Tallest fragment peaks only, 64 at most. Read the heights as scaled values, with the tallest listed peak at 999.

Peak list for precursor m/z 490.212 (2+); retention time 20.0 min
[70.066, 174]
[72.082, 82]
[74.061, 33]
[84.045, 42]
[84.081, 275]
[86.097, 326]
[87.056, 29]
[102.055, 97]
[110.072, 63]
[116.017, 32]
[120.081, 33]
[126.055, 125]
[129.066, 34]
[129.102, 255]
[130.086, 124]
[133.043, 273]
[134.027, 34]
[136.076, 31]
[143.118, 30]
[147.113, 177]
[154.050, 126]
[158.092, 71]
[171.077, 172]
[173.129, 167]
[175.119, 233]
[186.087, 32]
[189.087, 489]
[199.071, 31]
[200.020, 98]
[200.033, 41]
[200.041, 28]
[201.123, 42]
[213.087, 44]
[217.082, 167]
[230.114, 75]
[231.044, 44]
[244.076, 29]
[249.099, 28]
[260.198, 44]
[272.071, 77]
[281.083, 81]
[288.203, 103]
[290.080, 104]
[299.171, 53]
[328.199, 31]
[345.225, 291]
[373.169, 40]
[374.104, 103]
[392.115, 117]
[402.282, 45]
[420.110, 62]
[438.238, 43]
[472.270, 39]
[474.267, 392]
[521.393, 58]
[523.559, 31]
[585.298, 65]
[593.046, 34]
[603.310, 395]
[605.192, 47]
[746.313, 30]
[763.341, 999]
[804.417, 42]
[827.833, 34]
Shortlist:
1) SEC[Carbamidomethyl]EEGLR, probability 0.99
PTMs: carbamidomethylation on C3 | Elemental formula: C37H62N12O17S | Calculated mass: 978.4077 Da | Matched intensity: 56% | Backbone bonds with an ion: 6 of 7 | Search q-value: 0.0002 | Observed mass: 978.409 Da
Peaks accounted for:
- 175.119: y(1)
- 288.203: y(2)
- 345.225: y(3)
- 474.267: y(4)
- 603.310: y(5)
- 763.341: y(6)
- 217.082: b(2)
- 158.092: y(1)-17
- 328.199: y(3)-17
- 585.298: y(5)-18
- 746.313: y(6)-17
- 373.169: y(6)-18^2
- 199.071: b(2)-18
- 189.087: a(2)
- 272.071: internal EC[Carbamidomethyl]-18
- 290.080: internal EC[Carbamidomethyl]
- 84.045: immonium E-18
- 86.097: immonium L/I
- 102.055: immonium E
- 133.043: immonium C(cam)

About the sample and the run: Experimental condition: organism: Treponema phagedenis; material: cell pellet. The digestion used trypsin. MS/MS acquired on Q Exactive.